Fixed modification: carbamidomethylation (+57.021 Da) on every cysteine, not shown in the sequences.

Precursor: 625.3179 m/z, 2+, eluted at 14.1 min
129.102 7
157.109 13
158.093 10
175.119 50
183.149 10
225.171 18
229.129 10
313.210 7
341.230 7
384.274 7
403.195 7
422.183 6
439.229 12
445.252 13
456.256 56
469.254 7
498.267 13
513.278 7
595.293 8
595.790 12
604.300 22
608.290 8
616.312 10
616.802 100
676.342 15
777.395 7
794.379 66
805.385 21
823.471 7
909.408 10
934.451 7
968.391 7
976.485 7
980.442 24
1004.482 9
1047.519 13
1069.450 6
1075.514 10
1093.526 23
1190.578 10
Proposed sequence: RIADGYEQAAR - 99%
PTMs: none
Precursor mass error: +0.1 ppm
Cleavages seen: 9 of 10
Precursor neutral mass: 1248.621 Da
Residues the ladder does not order: Q8-A9
Identified fragments: 157.109 y1-H2O, 158.093 y1-NH3, 175.119 y1, 229.129 y2-NH3, 341.230 b3, 403.195 b7(2+), 439.229 b4-NH3, 445.252 y4, 456.256 b4, 513.278 b5, 616.312 prec-H2O(2+), 616.802 prec-NH3(2+), 676.342 b6, 794.379 y7, 805.385 b7, 909.408 y8, 976.485 a9, 980.442 y9, 1004.482 b9, 1047.519 a10, 1075.514 b10, 1093.526 y10

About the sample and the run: The specimen is from Homo sapiens. Experimental condition: clinical group: histologically normal; time: adult; material: monocytes; extract: basic reversed-phase peptide fractionation; method: basic reversed-phase fractionation, LTQ Orbitrap Elite; fraction: 12. Peptide fragmentation: HCD.